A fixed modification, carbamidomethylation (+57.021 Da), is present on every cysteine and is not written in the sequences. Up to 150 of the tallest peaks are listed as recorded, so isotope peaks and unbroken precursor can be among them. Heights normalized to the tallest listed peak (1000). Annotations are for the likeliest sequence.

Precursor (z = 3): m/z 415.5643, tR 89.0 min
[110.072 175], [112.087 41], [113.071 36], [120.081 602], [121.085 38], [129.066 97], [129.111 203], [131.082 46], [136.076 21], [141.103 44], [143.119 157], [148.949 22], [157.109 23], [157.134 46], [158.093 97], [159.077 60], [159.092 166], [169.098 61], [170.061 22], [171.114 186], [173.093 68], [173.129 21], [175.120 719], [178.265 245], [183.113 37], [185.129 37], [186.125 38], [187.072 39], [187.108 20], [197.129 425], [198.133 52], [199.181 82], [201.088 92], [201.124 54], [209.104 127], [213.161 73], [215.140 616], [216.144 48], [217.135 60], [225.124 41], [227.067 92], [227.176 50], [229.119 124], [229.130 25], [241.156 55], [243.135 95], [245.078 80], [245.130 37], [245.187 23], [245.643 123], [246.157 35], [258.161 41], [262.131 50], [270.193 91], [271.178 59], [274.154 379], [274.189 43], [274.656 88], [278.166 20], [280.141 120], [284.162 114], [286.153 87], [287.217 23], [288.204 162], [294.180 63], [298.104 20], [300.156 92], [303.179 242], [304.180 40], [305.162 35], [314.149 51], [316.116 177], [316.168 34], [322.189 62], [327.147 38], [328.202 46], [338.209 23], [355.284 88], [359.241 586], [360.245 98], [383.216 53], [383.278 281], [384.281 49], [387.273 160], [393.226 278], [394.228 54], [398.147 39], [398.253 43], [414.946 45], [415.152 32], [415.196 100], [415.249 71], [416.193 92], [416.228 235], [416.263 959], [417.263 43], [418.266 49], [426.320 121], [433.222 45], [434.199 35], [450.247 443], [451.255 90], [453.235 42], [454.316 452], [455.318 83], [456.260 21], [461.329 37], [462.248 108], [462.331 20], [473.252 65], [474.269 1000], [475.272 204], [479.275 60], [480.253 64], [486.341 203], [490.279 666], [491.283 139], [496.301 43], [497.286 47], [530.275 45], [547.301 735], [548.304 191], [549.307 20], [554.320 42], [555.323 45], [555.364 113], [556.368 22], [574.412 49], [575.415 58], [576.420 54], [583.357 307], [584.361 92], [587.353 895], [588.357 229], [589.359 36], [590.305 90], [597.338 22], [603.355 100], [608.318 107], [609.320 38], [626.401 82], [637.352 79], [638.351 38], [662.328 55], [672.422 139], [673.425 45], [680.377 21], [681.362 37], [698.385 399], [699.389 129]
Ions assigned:
mz,ion
175.120,y1
303.179,y2
450.247,y3
547.301,y4
274.154,y4(2+)
662.328,y5
270.193,b2
383.278,b3
454.316,b4
583.357,b5
698.385,b6
157.109,y1-H2O
158.093,y1-NH3
286.153,y2-NH3
433.222,y3-NH3
530.275,y4-NH3
680.377,b6-H2O
681.362,b6-NH3
355.284,a3
426.320,a4
555.364,a5
298.104,internal-AED-H2O
316.116,internal-AED
112.087,imm R-NH3
120.081,imm F
121.085,imm F+i
274.656,y4(2+)+i
304.180,y2+i
384.281,b3+i
451.255,y3+i
455.318,b4+i
548.304,y4+i
549.307,y4+2i
556.368,a5+i
584.361,b5+i
699.389,b6+i
Match: RLLAEDPFQR [very strong]
PTMs: none
Chemical formula: C55H89N17O16
Calculated mass: 1243.6673 Da
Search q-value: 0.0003
Protein match: Glutathione S-transferase protein (gstch2, Q2KDF5)
Precursor neutral mass: 1243.671 Da

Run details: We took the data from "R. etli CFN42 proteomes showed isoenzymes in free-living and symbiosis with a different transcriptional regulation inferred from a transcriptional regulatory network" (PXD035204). The sample was taken from Rhizobium etli CFN 42. Experimental condition: strain: CFN42; material: bacteroids from root nodules; setting: symbiosis with Phaseolus vulgaris; time: 18 days post-inoculation. The proteins had been digested by trypsin. The spectra come from LTQ, and fragmentation was by HCD.